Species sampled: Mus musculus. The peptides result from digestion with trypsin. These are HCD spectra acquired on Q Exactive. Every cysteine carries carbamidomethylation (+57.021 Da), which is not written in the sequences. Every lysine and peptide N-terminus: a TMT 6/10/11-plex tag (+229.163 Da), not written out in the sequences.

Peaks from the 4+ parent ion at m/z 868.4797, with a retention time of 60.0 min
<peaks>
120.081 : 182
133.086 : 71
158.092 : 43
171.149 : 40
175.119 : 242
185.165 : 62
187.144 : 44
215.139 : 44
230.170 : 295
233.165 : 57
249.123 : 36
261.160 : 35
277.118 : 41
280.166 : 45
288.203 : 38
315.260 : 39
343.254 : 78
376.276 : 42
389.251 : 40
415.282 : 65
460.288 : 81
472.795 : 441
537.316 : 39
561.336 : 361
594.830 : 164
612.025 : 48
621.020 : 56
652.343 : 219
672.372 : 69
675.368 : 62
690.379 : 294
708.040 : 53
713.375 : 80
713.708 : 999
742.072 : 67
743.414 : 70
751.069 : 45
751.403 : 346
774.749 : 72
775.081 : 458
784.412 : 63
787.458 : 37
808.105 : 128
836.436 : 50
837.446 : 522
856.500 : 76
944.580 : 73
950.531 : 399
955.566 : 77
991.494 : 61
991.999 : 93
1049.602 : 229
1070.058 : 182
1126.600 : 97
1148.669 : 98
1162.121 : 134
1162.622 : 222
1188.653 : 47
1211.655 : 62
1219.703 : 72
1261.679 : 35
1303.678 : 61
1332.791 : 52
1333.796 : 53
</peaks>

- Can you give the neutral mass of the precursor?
  3469.890 Da, found by subtracting 1.00728 from the m/z and multiplying the difference by 4.

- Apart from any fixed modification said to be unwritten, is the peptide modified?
  Yes. What should be reported: dioxidation on M11.

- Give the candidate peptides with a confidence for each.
  1. IKEDEDDKTVM[Dioxidation]DLAVVLFETATLR (0.85)

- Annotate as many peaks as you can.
  - y1, 175.119
- y2, 288.203
- y3, 389.251
- y4, 460.288
- y5, 561.336
- y6, 690.379
- y7, 837.446
- y8, 950.531
- y9, 1049.602
- y10, 1148.669
- y11, 1219.703
- y12, 1332.791
- b1, 343.254
- b3^2, 415.282
- b4, 944.580
- b4^2, 472.795
- b5^2, 537.316
- b6, 1188.653
- b6^2, 594.830
- b7, 1303.678
- b7^2, 652.343
- b10^3, 621.020
- b11^3, 675.368
- b12^2, 1070.058
- b12^3, 713.708
- b13^2, 1126.600
- b13^3, 751.403
- b14^2, 1162.121
- b14^3, 775.081
- b15^2, 1211.655
- b15^3, 808.105
- y1-NH3, 158.092
- y6-H2O, 672.372
- a1, 315.260
- TL-CO internal, 187.144
- TL internal, 215.139
- LF-CO internal, 233.165
- FE-CO internal, 249.123
- LF internal, 261.160
- FE internal, 277.118
- F immonium, 120.081
- whole tag, 230.170
- b14^2+i, 1162.622
- y12+i, 1333.796

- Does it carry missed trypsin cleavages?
  After K2 and K8; 2 in total.